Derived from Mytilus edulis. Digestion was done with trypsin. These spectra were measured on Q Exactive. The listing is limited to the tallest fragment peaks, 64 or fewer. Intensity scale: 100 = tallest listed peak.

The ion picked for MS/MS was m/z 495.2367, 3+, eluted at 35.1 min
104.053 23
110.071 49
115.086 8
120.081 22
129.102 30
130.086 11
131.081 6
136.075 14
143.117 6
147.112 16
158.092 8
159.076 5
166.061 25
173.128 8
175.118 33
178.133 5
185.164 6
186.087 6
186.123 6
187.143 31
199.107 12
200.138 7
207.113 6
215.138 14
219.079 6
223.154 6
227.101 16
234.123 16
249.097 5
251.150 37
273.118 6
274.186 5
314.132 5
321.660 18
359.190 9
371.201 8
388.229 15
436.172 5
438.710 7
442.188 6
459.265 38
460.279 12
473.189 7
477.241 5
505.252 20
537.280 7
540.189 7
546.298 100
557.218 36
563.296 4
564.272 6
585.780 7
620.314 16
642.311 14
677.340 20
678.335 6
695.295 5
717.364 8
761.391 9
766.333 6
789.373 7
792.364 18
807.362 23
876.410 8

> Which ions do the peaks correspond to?
imm. M (104.053), imm. H (110.071), int(SA-CO) (131.081), y1-NH3 (158.092), int(SA) (159.076), y1 (175.118), int(AN) (186.087), int(PE-CO) (199.107), int(MS) (219.079), a2 (223.154), int(PE) (227.101), b2 (251.150), int(SAN) (273.118), y2 (274.186), int(PES) (314.132), y3-NH3 (371.201), y3 (388.229), y4 (459.265), b4 (477.241), y5 (546.298), int(PESQD) (557.218), b5 (564.272), y6 (677.340), y7 (792.364), b7 (807.362)

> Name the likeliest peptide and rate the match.
1. IHPESQDMSANVR (99%)

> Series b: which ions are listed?
b2, b4, b5 and b7.

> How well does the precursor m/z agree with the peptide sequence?
Theoretical m/z = 495.2368, thus error = -0.2 ppm.

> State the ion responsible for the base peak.
The ion y5 gives the peak at m/z 546.298; it corresponds to the last 5 residues (SANVR), charge 1+.